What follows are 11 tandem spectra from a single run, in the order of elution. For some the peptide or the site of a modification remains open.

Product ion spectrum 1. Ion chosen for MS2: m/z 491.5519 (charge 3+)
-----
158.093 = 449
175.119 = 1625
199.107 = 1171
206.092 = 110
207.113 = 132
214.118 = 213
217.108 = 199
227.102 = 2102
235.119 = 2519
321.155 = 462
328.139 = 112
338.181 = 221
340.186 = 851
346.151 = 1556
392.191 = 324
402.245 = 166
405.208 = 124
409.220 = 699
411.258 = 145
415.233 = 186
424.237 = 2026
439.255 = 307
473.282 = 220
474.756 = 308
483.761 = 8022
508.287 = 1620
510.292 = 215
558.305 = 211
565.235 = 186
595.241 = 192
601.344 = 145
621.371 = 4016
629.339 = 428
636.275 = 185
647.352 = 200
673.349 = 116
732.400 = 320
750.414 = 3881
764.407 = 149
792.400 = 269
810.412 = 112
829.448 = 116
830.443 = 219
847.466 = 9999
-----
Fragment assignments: 175.119 is y1, 405.208 is y3, 565.235 is y4, 636.275 is y5, 595.241 is b6, 158.093 is y1-NH3, 346.151 is b7-NH3++
Possible sequences:
1. AGN[+0.9840]HVDIEAC[+57.0215]TER: 0.50

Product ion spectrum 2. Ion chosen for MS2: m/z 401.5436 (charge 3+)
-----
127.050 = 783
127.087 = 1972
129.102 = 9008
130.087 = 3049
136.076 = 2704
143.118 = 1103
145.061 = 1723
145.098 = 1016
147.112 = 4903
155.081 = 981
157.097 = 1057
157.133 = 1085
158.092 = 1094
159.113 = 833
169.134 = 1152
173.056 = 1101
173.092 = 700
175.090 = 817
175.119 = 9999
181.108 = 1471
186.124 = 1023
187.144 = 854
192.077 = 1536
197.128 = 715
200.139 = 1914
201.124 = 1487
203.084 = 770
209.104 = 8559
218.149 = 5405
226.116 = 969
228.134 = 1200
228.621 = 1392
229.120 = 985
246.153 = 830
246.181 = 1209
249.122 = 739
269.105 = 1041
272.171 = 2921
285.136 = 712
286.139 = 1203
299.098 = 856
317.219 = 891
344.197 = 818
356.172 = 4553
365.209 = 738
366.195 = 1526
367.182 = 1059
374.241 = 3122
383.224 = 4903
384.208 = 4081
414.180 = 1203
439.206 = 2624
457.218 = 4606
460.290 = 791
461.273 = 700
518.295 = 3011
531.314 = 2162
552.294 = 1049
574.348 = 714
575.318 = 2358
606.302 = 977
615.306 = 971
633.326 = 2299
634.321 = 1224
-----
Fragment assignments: 147.112 is y1, 218.149 is y2, 317.219 is y3, 159.113 is y3++, 374.241 is y4, 461.273 is y5, 518.295 is y6, 633.326 is y7, 209.104 is b2, 356.172 is b3, 457.218 is b4, 129.102 is y1-H2O, 130.087 is y1-NH3, 200.139 is y2-H2O, 201.124 is y2-NH3, 615.306 is y7-H2O, 439.206 is b4-H2O, 552.294 is b5-H2O, 181.108 is a2, 228.134 is int. GVA, 286.139 is int. LDG
Possible sequences:
1. AHFTLDGSGVAK: 0.99

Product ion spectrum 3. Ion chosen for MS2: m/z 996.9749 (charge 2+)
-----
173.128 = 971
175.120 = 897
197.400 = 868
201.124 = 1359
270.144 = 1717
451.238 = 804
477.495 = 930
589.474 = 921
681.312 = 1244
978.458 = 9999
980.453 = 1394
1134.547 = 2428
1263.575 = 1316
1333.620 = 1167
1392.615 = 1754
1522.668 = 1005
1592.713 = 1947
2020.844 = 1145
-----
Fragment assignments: 175.120 is y1, 451.238 is y3, 681.312 is y5, 978.458 is y8, 1134.547 is y10, 1263.575 is y11, 1392.615 is y12, 1592.713 is y14, 201.124 is b2, 270.144 is b3-H2O, 173.128 is a2
Possible sequences:
1. LSSIAEEEGVPEATEM[+31.9898]IR: 0.85

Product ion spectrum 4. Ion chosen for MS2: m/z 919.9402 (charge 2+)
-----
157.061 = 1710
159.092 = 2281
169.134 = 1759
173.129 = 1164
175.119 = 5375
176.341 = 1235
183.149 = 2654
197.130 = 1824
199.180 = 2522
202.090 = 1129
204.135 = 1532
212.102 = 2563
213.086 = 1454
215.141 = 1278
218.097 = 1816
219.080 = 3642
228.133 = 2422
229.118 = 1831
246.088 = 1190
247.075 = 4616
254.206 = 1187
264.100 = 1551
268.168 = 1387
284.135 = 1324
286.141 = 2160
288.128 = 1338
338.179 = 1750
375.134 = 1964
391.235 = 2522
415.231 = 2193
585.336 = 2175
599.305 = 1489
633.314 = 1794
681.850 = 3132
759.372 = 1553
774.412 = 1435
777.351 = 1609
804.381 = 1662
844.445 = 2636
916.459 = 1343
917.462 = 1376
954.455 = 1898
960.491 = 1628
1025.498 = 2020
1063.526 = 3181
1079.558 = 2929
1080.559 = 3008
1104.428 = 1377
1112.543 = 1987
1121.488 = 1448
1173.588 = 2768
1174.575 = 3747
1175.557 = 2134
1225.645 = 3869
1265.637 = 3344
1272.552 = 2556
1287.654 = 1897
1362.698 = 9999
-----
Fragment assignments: 175.119 is y1, 338.179 is y2, 774.412 is y6, 1079.558 is y9, 1265.637 is y10, 633.314 is y10++, 1362.698 is y11, 681.850 is y11++, 247.075 is b2, 375.134 is b3, 219.080 is a2, 159.092 is Imm-W, 1080.559 is y9 isotope
Possible sequences:
1. DMQTPWGTFHSVLYR isolated at M+1: 0.99

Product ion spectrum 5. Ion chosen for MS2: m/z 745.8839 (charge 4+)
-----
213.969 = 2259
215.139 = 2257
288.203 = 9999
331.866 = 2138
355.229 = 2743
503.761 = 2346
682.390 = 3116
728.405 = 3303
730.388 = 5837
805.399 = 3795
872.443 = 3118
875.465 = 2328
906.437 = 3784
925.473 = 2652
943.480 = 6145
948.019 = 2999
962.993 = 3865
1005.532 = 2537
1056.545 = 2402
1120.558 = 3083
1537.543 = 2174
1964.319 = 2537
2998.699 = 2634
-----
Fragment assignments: 288.203 is y2, 730.388 is y6, 1005.532 is y8, 1120.558 is y9, 805.399 is y13++, 906.437 is y15++, 962.993 is y16++, 355.229 is b3, 872.443 is b8, 943.480 is b9, 1056.545 is y9-CH4SO, 925.473 is b9-H2O, 215.139 is int. LT
Possible sequences:
1. LIQSQSTNAILTTFNEVN[+0.9840]M[+15.9949]KPVMDLR: 0.80
2. LIQSQSTNAILTTFN[+0.9840]EVNM[+15.9949]KPVMDLR: 0.05
The fragments leave the site open.

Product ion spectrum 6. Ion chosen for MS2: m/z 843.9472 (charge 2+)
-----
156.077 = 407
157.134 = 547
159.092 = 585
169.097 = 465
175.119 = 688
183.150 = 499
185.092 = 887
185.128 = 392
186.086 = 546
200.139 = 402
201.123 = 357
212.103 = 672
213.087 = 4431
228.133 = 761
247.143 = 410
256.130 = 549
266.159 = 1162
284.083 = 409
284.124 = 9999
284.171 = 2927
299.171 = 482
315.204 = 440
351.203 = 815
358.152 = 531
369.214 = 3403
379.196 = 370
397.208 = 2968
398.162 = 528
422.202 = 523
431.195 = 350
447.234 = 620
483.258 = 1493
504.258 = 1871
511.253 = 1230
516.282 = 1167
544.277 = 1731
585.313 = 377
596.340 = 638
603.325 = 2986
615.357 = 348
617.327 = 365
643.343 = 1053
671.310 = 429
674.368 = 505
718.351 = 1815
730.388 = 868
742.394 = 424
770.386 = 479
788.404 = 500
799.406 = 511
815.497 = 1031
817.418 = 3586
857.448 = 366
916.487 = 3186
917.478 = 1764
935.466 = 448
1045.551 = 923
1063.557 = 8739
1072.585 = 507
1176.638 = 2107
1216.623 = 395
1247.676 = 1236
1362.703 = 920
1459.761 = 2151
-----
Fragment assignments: 284.171 is y2, 447.234 is y3, 504.258 is y4, 603.325 is y5, 718.351 is y6, 817.418 is y7, 916.487 is y8, 1063.557 is y9, 1176.638 is y10, 1247.676 is y11, 1362.703 is y12, 1459.761 is y13, 730.388 is y13++, 228.133 is b3, 511.253 is b6, 266.159 is y2-H2O, 799.406 is y7-H2O, 1045.551 is y9-H2O, 422.202 is b5-H2O, 200.139 is a3, 483.258 is a6, 157.134 is int. AI-CO, 185.092 is int. PD-CO, 185.128 is int. AI, 213.087 is int. PD, 247.143 is int. FV, 284.124 is int. PDA, 358.152 is int. GYH, 397.208 is int. IPDA, 544.277 is int. PDAIF, 643.343 is int. PDAIFV
Possible sequences:
1. GGIPDAIFVVDVGYHK: 0.99

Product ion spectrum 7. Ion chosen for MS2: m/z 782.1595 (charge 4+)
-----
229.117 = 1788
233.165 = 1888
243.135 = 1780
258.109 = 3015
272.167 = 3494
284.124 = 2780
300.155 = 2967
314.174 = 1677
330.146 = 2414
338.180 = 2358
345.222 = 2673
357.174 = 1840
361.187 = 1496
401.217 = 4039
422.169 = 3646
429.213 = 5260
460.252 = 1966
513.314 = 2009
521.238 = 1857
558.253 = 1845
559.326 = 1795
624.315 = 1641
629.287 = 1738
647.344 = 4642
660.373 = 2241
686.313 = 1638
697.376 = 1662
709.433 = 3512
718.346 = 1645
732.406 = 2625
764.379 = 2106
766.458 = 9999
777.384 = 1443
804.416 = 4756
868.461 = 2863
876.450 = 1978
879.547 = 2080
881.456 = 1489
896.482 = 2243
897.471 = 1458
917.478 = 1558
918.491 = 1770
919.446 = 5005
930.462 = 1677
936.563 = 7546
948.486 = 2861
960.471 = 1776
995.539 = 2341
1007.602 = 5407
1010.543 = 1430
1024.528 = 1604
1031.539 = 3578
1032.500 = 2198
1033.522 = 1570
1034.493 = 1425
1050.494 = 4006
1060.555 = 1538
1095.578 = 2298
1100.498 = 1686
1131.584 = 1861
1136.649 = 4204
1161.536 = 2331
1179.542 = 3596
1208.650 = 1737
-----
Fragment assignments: 345.222 is y3, 460.252 is y4, 559.326 is y5, 660.373 is y6, 804.416 is y8, 919.446 is y9, 1050.494 is y10, 1179.542 is y11, 300.155 is b3, 1010.543 is b9, 647.344 is b12++, 732.406 is b14++, 1161.536 is y11-H2O, 1095.578 is b21-NH3++, 284.124 is int. PAD, 357.174 is int. ADVA
Possible sequences:
1. VAELVAK[+57.0215]QNPADVAVLSALEMDGSTVDAVR: 0.30

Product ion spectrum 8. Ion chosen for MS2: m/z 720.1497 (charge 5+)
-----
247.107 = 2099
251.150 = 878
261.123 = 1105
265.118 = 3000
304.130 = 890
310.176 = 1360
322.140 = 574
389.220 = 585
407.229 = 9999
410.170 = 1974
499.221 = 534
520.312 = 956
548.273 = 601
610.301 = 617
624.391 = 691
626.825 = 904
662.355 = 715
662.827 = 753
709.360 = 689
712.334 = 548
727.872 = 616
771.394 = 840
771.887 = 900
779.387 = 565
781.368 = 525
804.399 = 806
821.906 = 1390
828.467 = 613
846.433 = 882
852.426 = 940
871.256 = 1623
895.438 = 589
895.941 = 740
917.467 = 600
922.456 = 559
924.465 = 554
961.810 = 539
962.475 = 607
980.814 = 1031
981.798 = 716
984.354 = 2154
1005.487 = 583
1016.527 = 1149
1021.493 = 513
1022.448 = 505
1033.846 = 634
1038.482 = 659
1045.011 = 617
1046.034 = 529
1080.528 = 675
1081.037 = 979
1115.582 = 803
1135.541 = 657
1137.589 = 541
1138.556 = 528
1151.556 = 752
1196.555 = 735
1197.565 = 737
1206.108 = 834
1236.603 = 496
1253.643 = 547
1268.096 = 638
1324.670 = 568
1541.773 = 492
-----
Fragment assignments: 310.176 is y2, 407.229 is y3, 520.312 is y4, 1016.527 is y8, 1115.582 is y9, 626.825 is y10++, 662.355 is y11++, 727.872 is y12++, 1541.773 is y13, 771.394 is y13++, 821.906 is y14++, 548.273 is y14+++, 895.438 is y15++, 1045.011 is y18++, 1080.528 is y19++, 961.810 is y26+++, 980.814 is y27+++, 265.118 is b2, 499.221 is b4, 389.220 is y3-H2O, 1253.643 is y22-NH3++, 247.107 is b2-H2O, 410.170 is b3-H2O, 251.150 is int. IH, 261.123 is int. PY, 304.130 is int. YAS-H2O, 322.140 is int. YAS, 895.941 is y15++ isotope, 1081.037 is y19++ isotope
Possible sequences:
1. YTYASAGN[+0.9840]GTSIHLAGELFTSMAHVDMLHIPYK: 0.90

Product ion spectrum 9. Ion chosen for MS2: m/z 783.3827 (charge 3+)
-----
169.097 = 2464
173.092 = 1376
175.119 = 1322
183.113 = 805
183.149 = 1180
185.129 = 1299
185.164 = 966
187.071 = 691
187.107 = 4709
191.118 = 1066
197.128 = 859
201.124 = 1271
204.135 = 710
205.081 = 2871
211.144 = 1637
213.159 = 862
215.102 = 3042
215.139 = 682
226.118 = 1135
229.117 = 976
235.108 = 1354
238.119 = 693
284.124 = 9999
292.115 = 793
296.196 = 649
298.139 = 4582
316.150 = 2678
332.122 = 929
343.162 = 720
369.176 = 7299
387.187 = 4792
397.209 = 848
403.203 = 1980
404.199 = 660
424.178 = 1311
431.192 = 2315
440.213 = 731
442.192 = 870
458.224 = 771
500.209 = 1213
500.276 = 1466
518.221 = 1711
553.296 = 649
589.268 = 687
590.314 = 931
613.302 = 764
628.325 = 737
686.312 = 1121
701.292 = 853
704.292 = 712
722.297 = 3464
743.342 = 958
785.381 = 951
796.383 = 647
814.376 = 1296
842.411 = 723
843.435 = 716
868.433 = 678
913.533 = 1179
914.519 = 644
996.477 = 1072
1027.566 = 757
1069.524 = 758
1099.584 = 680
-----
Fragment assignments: 205.081 is y2, 292.115 is y3, 722.297 is y7, 215.102 is b2, 316.150 is b3, 387.187 is b4, 500.276 is b5, 628.325 is b7, 1069.524 is b12, 187.071 is y2-H2O, 704.292 is y7-H2O, 298.139 is b3-H2O, 369.176 is b4-H2O, 553.296 is b6-H2O, 187.107 is a2, 226.118 is int. AGP, 284.124 is int. PAD, 397.209 is int. LPAD, 431.192 is int. PADF, 442.192 is int. PASEG, 518.221 is int. PADFS
Possible sequences:
1. DVTAIAGPASEGMLVTLPADFSAD: 0.90

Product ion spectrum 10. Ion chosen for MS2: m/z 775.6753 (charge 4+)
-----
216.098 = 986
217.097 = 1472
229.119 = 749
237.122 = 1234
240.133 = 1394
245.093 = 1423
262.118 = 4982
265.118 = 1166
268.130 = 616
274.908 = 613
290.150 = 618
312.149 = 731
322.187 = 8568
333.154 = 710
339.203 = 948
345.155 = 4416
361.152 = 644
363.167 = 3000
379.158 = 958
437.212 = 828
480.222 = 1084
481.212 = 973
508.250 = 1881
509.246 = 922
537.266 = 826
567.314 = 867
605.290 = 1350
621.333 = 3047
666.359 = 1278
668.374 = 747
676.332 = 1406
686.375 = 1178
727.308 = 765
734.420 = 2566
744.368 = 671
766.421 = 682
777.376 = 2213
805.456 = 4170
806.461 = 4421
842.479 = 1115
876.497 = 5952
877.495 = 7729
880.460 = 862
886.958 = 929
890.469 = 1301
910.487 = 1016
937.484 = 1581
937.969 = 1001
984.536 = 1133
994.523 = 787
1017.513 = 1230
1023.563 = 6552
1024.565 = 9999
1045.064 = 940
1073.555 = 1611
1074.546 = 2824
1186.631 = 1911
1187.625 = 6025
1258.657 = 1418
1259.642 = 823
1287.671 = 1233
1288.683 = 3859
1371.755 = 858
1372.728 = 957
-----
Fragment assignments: 666.359 is y6, 880.460 is y8, 1017.513 is y9, 1187.625 is y11, 1258.657 is y12, 686.375 is y13++, 886.958 is y17++, 937.484 is y18++, 842.479 is b8
Possible sequences:
1. FKPAAVIDVATLTGAC[+57.0215]IIALGHVN[+0.9840]SGLYAR: 0.85

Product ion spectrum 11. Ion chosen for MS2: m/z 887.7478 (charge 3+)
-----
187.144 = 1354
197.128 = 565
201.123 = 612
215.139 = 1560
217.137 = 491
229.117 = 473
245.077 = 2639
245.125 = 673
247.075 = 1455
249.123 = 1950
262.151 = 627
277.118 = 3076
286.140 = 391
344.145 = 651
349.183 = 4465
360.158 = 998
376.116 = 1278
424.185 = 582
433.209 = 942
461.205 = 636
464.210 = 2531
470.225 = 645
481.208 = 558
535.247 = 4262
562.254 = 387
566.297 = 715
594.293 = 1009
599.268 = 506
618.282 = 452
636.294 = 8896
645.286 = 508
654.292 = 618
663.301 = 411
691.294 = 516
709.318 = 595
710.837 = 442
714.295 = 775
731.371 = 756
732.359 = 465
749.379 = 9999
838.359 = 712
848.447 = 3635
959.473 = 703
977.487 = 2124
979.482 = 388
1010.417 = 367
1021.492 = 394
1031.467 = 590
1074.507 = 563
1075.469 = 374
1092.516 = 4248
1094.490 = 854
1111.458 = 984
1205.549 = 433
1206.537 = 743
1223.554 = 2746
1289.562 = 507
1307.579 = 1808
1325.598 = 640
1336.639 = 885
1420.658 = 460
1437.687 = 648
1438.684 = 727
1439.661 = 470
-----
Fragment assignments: 262.151 is y2, 349.183 is y3, 464.210 is y4, 535.247 is y5, 636.294 is y6, 749.379 is y7, 848.447 is y8, 977.487 is y9, 1092.516 is y10, 1223.554 is y11, 1336.639 is y12, 1437.687 is y13, 277.118 is b2, 424.185 is b3, 481.208 is b4, 594.293 is b5, 709.318 is b6, 838.359 is b7, 1010.417 is b9, 1111.458 is b10, 1325.598 is b12, 1438.684 is b13, 245.125 is y2-NH3, 618.282 is y6-H2O, 731.371 is y7-H2O, 959.473 is y9-H2O, 1074.507 is y10-H2O, 1205.549 is y11-H2O, 710.837 is y13-NH3++, 1206.537 is b11-H2O, 1307.579 is b12-H2O, 1420.658 is b13-H2O, 249.123 is a2, 566.297 is a5, 187.144 is int. TL-CO, 197.128 is int. TL-H2O, 201.123 is int. LD-CO, 215.139 is int. TL, 229.117 is int. LD, 245.077 is int. DE, 247.075 is int. MD, 286.140 is int. GLD, 344.145 is int. DEV, 360.158 is int. LMD, 376.116 is int. MDE, 433.209 is int. FGLD, 461.205 is int. TLMD
Possible sequences:
1. FEFGLDEN[+0.9840]GTLTLMDEVLTADSSR: 0.95

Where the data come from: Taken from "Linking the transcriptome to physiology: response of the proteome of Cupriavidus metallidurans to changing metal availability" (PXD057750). Sample: Cupriavidus metallidurans CH34. Experimental condition: medium: Tris-buffered mineral salt medium with sodium gluconate. Digested with trypsin. Fragmentation was carried out by HCD, with Orbitrap Exploris 480 as the instrument.